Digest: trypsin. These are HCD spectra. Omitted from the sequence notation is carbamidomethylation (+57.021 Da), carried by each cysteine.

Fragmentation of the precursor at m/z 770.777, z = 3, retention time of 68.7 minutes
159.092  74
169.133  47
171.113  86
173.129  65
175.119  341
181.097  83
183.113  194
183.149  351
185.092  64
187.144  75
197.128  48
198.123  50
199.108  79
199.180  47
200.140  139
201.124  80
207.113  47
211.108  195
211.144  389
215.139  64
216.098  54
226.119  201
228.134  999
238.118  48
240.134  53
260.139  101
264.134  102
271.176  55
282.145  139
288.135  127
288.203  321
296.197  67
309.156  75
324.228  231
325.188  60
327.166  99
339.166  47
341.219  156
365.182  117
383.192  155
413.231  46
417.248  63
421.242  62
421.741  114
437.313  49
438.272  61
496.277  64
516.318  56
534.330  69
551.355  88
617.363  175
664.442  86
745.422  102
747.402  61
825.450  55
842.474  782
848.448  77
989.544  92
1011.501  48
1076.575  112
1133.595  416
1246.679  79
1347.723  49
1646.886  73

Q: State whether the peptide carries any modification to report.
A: No, nothing to report.

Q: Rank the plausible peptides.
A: LNLPILPTTTIGSFPQTVELR
Certainty: high, 99%
Other possibilities: none found

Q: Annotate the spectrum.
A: 175.119 [y1], 288.203 [y2], 417.248 [y3], 516.318 [y4], 617.363 [y5], 745.422 [y6], 842.474 [y7], 421.741 [y7(2+)], 989.544 [y8], 1076.575 [y9], 1133.595 [y10], 1246.679 [y11], 1347.723 [y12], 1646.886 [y15], 228.134 [b2], 341.219 [b3], 438.272 [b4], 551.355 [b5], 664.442 [b6], 271.176 [y2-NH3], 825.450 [y7-NH3], 413.231 [y7-NH3(2+)], 211.108 [b2-NH3], 421.242 [b4-NH3], 534.330 [b5-NH3], 200.140 [a2], 171.113 [int(IG)], 173.129 [int(TV-CO)], 181.097 [int(PT-H2O)], 183.113 [int(TV-H2O)], 183.149 [int(LP-CO)], 187.144 [int(TI-CO)], 197.128 [int(TI-H2O)], 198.123 [int(PQ-CO)], 199.108 [int(PT)], 201.124 [int(TV)], 211.144 [int(LP)], 215.139 [int(TI)], 226.119 [int(PQ)], 309.156 [int(PQT-H2O)], 324.228 [int(LPI)], 325.188 [int(NLP)], 327.166 [int(PQT)], 437.313 [int(LPIL)]

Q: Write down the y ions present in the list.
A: y1, y2, y3, y4, y5, y6, y7, y8, y9, y10, y11, y12 and y15.

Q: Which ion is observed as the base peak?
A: m/z: 228.134 | Ion: b2 | Description: the first 2 residues (LN), charge 1+

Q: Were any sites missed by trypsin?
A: None.

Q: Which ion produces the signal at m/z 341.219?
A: Assignment for m/z 341.219: b3, i.e. the first 3 residues (LNL), charge 1+.